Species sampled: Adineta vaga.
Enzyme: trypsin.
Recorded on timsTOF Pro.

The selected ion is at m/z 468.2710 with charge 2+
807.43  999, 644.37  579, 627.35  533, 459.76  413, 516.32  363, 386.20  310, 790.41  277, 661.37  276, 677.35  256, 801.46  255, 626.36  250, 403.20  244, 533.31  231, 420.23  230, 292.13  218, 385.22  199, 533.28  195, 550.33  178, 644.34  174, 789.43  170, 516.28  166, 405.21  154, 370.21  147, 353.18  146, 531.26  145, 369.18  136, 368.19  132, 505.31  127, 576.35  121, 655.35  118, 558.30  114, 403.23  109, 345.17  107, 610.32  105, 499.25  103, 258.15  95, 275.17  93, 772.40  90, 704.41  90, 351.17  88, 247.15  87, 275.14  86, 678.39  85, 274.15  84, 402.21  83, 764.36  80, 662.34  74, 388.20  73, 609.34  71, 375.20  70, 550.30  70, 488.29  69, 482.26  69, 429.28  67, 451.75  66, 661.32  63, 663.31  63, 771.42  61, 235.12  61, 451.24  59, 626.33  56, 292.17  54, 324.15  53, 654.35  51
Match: KYQLQQK
Posterior probability: 0.99
Next best: nothing close
Molecular formula: C42H70N12O12 | Mass error: +4.1 ppm | Backbone bonds with an ion: 6 of 6 | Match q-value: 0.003 | Specificity: one end was not made by the enzyme | Order not shown by the fragments: none
Labelled peaks: y2-17 (258.15) | b2-18 (274.15) | b2-17 (275.14) | y2 (275.17) | int. YQ (292.13) | b2 (292.17) | int. QLQ (370.21) | y3-18 (385.22) | y3-17 (386.20) | b3-18 (402.21) | b3-17 (403.20) | y3 (403.23) | int. YQL (405.21) | b3 (420.23) | parent-17(2+) (459.76) | a4 (505.31) | b4-17 (516.28) | y4 (516.32) | int. YQLQ (533.28) | b4 (533.31) | y5-17 (627.35) | b5-17 (644.34) | y5 (644.37) | b5 (661.37) | b6-18 (771.42) | b6-17 (772.40) | b6 (789.43) | y6-17 (790.41) | y6 (807.43)